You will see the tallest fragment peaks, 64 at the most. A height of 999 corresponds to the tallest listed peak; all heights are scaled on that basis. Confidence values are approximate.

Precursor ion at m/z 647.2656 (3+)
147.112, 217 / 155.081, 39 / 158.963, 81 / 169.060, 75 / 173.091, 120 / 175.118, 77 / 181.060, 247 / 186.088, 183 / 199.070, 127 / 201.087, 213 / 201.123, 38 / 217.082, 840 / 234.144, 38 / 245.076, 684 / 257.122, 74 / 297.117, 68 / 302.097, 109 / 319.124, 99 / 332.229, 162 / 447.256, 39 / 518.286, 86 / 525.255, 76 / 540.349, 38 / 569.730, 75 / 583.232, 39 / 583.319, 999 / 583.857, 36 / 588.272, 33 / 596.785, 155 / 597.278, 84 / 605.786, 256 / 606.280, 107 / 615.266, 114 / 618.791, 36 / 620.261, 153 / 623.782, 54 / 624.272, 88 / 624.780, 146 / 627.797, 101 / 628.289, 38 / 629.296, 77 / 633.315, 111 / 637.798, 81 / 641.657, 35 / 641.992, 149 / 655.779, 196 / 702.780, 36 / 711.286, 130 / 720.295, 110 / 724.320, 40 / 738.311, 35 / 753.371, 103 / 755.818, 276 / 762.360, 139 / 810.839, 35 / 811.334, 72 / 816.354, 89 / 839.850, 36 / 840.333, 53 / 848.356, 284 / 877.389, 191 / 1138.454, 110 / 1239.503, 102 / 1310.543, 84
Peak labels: 147.112 = y1; 155.081 = internal AT-H2O; 173.091 = internal AT; 186.088 = internal GQ; 201.087 = internal AE; 217.082 = a2; 245.076 = b2; 257.122 = internal GQA; 302.097 = b3; 332.229 = y3; 447.256 = y4; 518.286 = y5; 569.730 = y10^2; 620.261 = y11^2; 623.782 = y12-CH4SO^2; 633.315 = y6; 655.779 = y12^2; 711.286 = y13-H2O^2; 720.295 = y13^2; 755.818 = y14^2; 762.360 = y7; 810.839 = y15-H2O^2; 811.334 = y15-NH3^2; 816.354 = y16-CH4SO^2; 839.850 = y16-NH3^2; 848.356 = y16^2; 877.389 = y8; 1138.454 = y10; 1239.503 = y11; 1310.543 = y12
Plausible peptides:
  DEGQAEATNM(+15.99)DEDADGKK (99%)
Modified residues: oxidation on M10
Precursor mass error: +0.0 ppm
Share of listed intensity explained: 57%
Backbone bonds with an ion: 14 of 17
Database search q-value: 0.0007
Neutral mass: 1938.775 Da

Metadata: The biological material was derived from Arabidopsis thaliana. Sample conditions: material: seedling nuclei; time: 10 days old; genotype: DEK3-GFP wild type; treatment: GFP immunoprecipitation; extract: anti-GFP pull-down of cross-linked nuclear extract. Digestion protease: trypsin. Mass spectrometer: Q Exactive. Fragmentation method: HCD.